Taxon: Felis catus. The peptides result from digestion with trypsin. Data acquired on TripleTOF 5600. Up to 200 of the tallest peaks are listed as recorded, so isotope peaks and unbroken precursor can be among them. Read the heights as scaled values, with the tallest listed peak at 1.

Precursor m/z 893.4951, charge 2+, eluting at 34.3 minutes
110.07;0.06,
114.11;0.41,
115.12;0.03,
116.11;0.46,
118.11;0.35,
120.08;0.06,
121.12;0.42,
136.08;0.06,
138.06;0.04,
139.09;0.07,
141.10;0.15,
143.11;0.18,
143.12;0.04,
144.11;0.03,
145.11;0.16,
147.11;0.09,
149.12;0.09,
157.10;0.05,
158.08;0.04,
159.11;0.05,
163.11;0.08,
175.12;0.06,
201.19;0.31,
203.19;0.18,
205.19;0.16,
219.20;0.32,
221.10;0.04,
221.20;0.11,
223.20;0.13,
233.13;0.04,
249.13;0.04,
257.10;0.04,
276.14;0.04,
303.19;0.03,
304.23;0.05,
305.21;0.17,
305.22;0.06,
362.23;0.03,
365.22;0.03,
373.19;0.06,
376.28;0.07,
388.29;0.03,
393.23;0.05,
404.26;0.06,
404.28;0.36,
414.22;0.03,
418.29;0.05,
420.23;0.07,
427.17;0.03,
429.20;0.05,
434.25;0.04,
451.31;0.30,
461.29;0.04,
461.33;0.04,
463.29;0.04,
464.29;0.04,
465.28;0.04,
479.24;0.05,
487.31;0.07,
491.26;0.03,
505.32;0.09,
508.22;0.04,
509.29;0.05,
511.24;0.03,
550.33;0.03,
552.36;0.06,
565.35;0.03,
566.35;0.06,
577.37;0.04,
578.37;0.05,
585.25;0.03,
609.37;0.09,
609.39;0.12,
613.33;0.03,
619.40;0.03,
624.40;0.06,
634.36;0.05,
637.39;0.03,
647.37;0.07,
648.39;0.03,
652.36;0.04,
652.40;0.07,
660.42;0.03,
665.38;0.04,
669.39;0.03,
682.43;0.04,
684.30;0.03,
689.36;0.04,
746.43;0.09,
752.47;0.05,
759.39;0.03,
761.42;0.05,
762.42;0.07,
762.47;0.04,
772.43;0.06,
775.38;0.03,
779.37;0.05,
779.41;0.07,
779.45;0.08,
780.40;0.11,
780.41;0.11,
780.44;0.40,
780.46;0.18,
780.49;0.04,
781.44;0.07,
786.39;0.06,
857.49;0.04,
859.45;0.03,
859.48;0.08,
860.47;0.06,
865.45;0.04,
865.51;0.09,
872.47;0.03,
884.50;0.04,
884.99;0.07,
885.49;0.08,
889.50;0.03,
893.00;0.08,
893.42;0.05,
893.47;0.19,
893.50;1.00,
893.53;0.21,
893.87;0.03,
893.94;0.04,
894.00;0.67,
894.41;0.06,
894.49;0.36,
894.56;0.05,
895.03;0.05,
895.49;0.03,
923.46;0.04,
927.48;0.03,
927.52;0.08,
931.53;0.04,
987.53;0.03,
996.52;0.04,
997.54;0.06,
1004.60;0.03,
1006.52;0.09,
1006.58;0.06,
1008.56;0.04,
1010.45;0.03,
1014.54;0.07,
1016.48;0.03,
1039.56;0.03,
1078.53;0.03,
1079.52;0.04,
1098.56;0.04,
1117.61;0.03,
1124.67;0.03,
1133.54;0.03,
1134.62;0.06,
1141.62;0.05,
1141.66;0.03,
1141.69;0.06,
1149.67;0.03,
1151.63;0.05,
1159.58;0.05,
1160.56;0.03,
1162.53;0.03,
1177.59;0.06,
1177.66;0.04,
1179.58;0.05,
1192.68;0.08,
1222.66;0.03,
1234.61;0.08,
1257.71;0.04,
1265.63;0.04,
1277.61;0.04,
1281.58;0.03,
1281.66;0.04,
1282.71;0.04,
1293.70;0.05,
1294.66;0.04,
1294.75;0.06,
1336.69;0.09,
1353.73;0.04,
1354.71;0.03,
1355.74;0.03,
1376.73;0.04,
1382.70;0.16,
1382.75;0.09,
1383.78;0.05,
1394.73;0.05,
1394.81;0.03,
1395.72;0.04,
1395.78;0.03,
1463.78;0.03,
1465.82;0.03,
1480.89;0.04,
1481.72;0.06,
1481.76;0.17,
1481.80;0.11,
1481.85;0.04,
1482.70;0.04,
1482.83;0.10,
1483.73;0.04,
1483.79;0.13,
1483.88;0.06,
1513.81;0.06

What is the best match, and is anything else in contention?
1. (+304.21)-VTFQFSYGTK(+304.21) [very high, 99%]

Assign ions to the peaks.
  451.31 y1
  552.36 y2
  609.39 y3
  859.48 y5
  1134.62 y7
  1281.66 y8
  1382.75 y9
  404.28 b1
  652.40 b3
  780.46 b4
  927.52 b5
  1014.54 b6
  487.31 b2-H2O
  997.54 b6-NH3
  376.28 a1
  624.40 a3
  884.50 precursor-H2O++
  884.99 precursor-NH3++
  893.50 precursor++
  136.08 immonium Y
  114.11 reporter
  115.12 reporter
  116.11 reporter
  118.11 reporter
  885.49 precursor-NH3++ isotope

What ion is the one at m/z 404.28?
m/z: 404.28 | Ion: b1 | Description: the first residue (V), charge 1+